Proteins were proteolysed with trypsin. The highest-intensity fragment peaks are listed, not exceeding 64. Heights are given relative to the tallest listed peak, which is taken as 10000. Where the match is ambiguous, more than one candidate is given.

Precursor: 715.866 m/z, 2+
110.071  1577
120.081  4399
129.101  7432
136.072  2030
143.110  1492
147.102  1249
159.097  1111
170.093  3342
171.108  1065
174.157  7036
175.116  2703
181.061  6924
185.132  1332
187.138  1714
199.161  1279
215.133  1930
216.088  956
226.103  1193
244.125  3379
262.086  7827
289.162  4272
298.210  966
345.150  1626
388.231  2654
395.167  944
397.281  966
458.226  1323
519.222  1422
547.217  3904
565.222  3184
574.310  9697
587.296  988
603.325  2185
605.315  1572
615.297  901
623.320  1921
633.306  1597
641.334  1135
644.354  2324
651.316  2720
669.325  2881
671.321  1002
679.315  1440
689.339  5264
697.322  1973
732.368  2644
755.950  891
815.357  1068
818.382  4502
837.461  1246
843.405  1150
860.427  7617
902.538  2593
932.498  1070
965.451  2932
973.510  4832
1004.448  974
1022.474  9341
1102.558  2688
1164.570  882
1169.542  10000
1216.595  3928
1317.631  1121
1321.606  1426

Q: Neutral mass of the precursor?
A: 1429.717 Da. Working: subtract the proton mass 1.00728 from the m/z, then multiply by 2.

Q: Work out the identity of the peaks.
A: 860.427 -> y6; 973.510 -> y7; 1216.595 -> y9; 175.116 -> y1; 1102.558 -> y8; 732.368 -> y5; 603.325 -> y4; 458.226 -> b4; 843.405 -> y6-17

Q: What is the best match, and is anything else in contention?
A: LTNEIQEWIER (firm)

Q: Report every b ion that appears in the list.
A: b4.

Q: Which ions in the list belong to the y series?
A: y1, y4, y5, y6, y7, y8 and y9.